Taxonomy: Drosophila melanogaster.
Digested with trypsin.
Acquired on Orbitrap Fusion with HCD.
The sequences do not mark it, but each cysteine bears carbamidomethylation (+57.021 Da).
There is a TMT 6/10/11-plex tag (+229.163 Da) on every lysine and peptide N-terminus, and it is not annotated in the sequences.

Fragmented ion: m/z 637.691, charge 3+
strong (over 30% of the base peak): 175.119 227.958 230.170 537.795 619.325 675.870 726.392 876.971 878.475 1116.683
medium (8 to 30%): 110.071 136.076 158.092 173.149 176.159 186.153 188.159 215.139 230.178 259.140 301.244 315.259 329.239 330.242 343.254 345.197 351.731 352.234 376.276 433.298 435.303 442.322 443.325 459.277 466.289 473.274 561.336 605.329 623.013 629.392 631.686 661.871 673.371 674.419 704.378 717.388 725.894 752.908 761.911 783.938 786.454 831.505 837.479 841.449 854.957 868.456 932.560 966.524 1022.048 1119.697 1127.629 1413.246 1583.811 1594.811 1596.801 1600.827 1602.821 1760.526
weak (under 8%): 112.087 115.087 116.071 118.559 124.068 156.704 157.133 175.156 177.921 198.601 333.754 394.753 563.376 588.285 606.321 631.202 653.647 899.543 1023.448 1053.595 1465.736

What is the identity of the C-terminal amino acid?
It is arginine (R).

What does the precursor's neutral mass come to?
Multiplying (m/z − 1.00728) by 3 gives a neutral mass of 1910.051 Da.

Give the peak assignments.
* 175.119 = y1 +R
* 561.336 = y5
* 674.419 = y6 +L
* 837.479 = y7 +Y
* 966.524 = y8 +E
* 783.938 = y11^2 +NKE
* 345.197 = b1 +D
* 473.274 = b4^2 +NKE
* 537.795 = b5^2 +E
* 619.325 = b6^2 +Y
* 675.870 = b7^2 +L
* 726.392 = b8^2 +T
* 761.911 = b9^2 +A
* 158.092 = y1-NH3
* 259.140 = y2-NH3
* 717.388 = b8-H2O^2
* 752.908 = b9-H2O^2
* 631.686 = prec-H2O^3
* 112.087 = R-NH3 immonium
* 136.076 = Y immonium
* 230.170 = cleaved tag

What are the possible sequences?
DNKEEYLTALTR
Assignment confidence: very high, 98%

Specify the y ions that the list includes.
y1, y5, y6, y7, y8 and y11.